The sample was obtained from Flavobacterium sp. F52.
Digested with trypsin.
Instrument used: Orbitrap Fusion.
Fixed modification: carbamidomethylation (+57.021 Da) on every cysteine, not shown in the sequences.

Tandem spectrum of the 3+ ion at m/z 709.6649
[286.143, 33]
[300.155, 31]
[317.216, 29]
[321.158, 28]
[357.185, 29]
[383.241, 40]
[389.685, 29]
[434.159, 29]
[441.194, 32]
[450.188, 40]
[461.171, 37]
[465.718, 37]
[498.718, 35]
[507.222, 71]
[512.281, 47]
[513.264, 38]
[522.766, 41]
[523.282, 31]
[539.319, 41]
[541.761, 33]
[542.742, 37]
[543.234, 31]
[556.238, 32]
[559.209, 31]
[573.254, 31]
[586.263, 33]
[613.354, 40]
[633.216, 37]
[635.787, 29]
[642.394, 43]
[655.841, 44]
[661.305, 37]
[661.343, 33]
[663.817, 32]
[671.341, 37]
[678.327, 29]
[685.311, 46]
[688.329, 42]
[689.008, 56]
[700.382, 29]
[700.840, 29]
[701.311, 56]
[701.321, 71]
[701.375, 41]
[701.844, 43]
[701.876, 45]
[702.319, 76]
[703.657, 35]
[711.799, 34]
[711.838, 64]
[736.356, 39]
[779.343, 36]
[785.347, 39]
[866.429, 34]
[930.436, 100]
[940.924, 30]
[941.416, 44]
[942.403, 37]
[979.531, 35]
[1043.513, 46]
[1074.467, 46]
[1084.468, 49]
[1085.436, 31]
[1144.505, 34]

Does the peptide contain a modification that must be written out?
Yes, it has oxidation on M14.

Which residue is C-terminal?
That is lysine (K).

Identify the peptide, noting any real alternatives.
1) VEHPDNSYAALDGM[Oxidation]VEHVK (99%)

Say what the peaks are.
* 383.241 = y3
* 512.281 = y4
* 930.436 = y8
* 465.718 = y8²⁺
* 1043.513 = y9
* 779.343 = b7
* 942.403 = b8
* 507.222 = b9²⁺
* 1084.468 = b10
* 542.742 = b10²⁺
* 685.311 = b13²⁺
* 941.416 = b17²⁺
* 513.264 = y9-H2O²⁺
* 940.924 = y17-H2O²⁺
* 703.657 = parent-H2O³⁺
* 286.143 = int. LDG
* 300.155 = int. ALD

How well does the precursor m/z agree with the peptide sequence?
The expected m/z is 709.6652, making the error -0.5 ppm.

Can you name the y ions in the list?
y3, y4, y8 and y9.

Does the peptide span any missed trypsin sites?
Zero.

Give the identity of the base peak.
The ion y8 accounts for m/z 930.436: the last 8 residues (DGMVEHVK), charge 1+.